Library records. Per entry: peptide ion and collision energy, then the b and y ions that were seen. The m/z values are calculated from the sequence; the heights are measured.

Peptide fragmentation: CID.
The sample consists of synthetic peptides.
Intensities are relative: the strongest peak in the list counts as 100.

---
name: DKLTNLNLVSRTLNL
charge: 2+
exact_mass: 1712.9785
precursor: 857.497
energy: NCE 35
masses: [244.129,246.145,357.213,359.229,400.219,458.261,458.285,460.277,506.295,515.306,572.304,616.378,627.862,628.870,678.386,679.394,685.388,703.410,734.928,791.949,799.983,802.478,912.515,915.562,1011.583,1029.605,1098.615,1142.689,1254.716,1256.732,1355.764,1357.780,1468.848,1470.864,1582.891]
heights: [2,1,11,2,1,7,7,2,1,1,10,24,7,6,26,4,29,88,76,100,68,60,16,35,40,79,8,33,16,39,9,53,13,27,1]
ann: ["b2","y2","b3","y3","b7++","b4","y8++","y4","b9++","y9++","b5","y5","b11++","y11++","b12++","y12++","b6","y6","b13++","b14++","y14++","y7","b8","y8","b9","y9","b10","y10","b11","y11","b12","y12","b13","y13","b14"]

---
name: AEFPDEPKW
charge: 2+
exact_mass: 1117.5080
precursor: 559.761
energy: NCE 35
masses: [201.087,205.097,280.147,333.192,348.155,386.187,430.245,445.208,457.716,459.721,524.243,559.287,560.235,674.314,689.278,771.367,786.330,914.425,918.436,1047.478]
heights: [18,4,1,2,20,6,17,2,1,100,1,1,1,3,13,79,1,8,34,1]
ann: ["b2","y1","y4++","y2","b3","y6++","y3","b4","b8++","y7++","y8++","y4","b5","y5","b6","y6","b7","b8","y7","y8"]

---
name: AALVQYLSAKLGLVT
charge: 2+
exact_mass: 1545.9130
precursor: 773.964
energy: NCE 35
masses: [219.134,256.166,332.218,351.231,355.234,389.239,451.289,483.293,502.324,523.306,579.848,596.850,608.358,630.419,646.356,646.385,664.900,701.456,714.435,738.445,759.440,788.488,846.472,901.572,917.509,1045.604,1064.635,1158.688,1192.694,1215.710,1291.762,1328.794,1404.846,1427.862]
heights: [1,2,1,1,7,2,1,5,7,1,1,1,15,28,13,13,75,20,100,1,18,28,13,17,22,11,12,13,9,12,1,31,1,1]
ann: ["y2","b3","y3","y7++","b4","y4","y9++","b5","y5","b10++","b11++","y11++","b12++","y6","b6","y12++","b13++","y7","b14++","y14++","b7","y8","b8","y9","b9","b10","y10","b11","y11","b12","y12","b13","y13","b14"]

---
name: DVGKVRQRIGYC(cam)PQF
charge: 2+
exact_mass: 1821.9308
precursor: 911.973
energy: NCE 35
masses: [272.124,294.145,391.198,392.227,400.219,470.278,499.287,551.228,555.331,636.862,655.389,662.833,712.367,714.292,716.878,765.404,776.414,783.447,804.925,829.433,854.459,884.397,939.548,1040.498,1052.632,1109.654,1168.557,1272.717,1324.658,1423.726,1529.801,1551.821,1608.843]
heights: [1,1,3,1,1,1,1,1,1,1,1,1,1,1,1,1,1,1,3,7,100,1,1,1,1,1,3,1,4,1,1,1,1]
ann: ["b3","y2","y3","b7++","b4","b8++","b5","y4","b10++","b11++","b6","y10++","y11++","y5","b12++","b13++","y12++","b7","y13++","b14++","y14++","y7","b8","y8","b9","b10","y9","b11","y10","y11","b13","y12","y13"]

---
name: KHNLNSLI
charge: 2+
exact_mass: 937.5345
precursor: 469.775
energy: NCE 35
masses: [132.102,245.186,266.161,304.169,332.218,347.685,380.204,404.227,446.261,493.288,559.345,607.331,673.388,694.363,807.447,810.447]
heights: [1,5,6,1,1,6,3,100,2,8,3,9,5,11,25,1]
ann: ["y1","y2","b2","b5++","y3","b6++","b3","b7++","y4","b4","y5","b5","y6","b6","b7","y7"]

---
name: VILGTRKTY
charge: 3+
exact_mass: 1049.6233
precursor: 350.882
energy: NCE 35
masses: [182.081,206.116,213.160,283.129,284.166,320.711,326.244,334.690,383.265,384.758,411.224,419.743,435.282,476.285,484.313,567.325,640.414,668.373,725.394,768.509,838.478]
heights: [2,1,32,1,1,1,2,1,1,1,8,100,2,73,1,1,1,1,1,1,1]
ann: ["y1","y3++","b2","y2","y4++","b6++","b3","y5++","b4","b7++","y3","y7++","b8++","y8++","b5","y4","b6","y5","y6","b7","y7"]

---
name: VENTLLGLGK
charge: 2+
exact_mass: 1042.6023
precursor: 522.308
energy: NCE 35
masses: [204.134,229.118,244.166,317.218,343.161,351.231,374.240,408.253,444.209,472.774,487.324,557.293,600.408,670.377,701.456,727.398,815.499,840.483,897.504,944.541]
heights: [12,35,1,5,6,1,31,3,7,3,32,11,18,11,18,2,100,11,4,7]
ann: ["y2","b2","y5++","y3","b3","y7++","y4","y8++","b4","y9++","y5","b5","y6","b6","y7","b7","y8","b8","b9","y9"]

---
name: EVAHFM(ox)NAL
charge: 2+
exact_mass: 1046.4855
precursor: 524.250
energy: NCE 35
masses: [203.139,219.111,229.118,300.155,317.182,366.163,410.195,423.184,437.214,458.703,464.217,584.283,611.286,731.318,748.345,819.382,845.361,916.398,918.450]
heights: [2,1,1,2,2,1,1,4,1,100,1,1,1,4,1,3,4,8,1]
ann: ["y2","b4++","b2","b3","y3","b6++","y7++","b7++","b4","b8++","y4","b5","y5","b6","y6","y7","b7","b8","y8"]

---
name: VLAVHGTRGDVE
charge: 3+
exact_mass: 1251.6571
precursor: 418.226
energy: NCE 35
masses: [148.060,213.160,247.129,260.666,284.197,288.143,289.176,367.177,383.265,435.707,446.262,485.241,503.775,520.324,520.760,553.309,575.278,577.302,577.346,676.326,678.393,733.348,834.494,870.406,969.475,1006.543]
heights: [1,7,1,1,1,1,1,1,1,4,1,2,4,1,100,9,1,19,19,1,1,1,1,1,1,1]
ann: ["y1","b2","y2","b5++","b3","y5++","b6++","y7++","b4","y8++","b9++","y9++","b10++","b5","y10++","b11++","y5","y11++","b6","y6","b7","y7","b8","y8","y9","b10"]

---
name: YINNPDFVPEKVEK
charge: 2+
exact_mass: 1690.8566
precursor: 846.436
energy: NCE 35
masses: [276.155,277.155,375.224,391.198,414.745,488.279,503.319,505.241,545.793,594.319,602.293,632.361,651.340,659.327,708.362,708.862,717.320,729.414,764.904,773.383,828.483,864.389,963.457,975.551,1060.510,1090.578,1187.631,1189.552,1301.674,1317.647,1415.717,1416.716,1528.801,1545.758]
heights: [2,5,6,7,1,6,8,13,1,10,1,3,11,2,30,20,16,100,9,4,40,5,27,34,1,9,91,7,14,3,8,16,1,8]
ann: ["y2","b2","y3","b3","y7++","y8++","y4","b4","y9++","y10++","b5","y5","y11++","b11++","y12++","b12++","b6","y6","y13++","b13++","y7","b7","b8","y8","b9","y9","y10","b10","y11","b11","y12","b12","y13","b13"]

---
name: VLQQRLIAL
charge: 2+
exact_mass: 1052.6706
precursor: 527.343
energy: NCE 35
masses: [203.139,213.160,313.193,316.223,341.218,357.237,369.735,421.266,426.277,429.307,477.808,585.408,625.378,713.467,738.462,841.525,851.546,922.583,954.609]
heights: [50,4,1,5,5,1,11,16,37,3,5,3,5,7,17,14,100,28,1]
ann: ["y2","b2","b5++","y3","b3","y6++","b6++","y7++","b7++","y4","y8++","y5","b5","y6","b6","y7","b7","b8","y8"]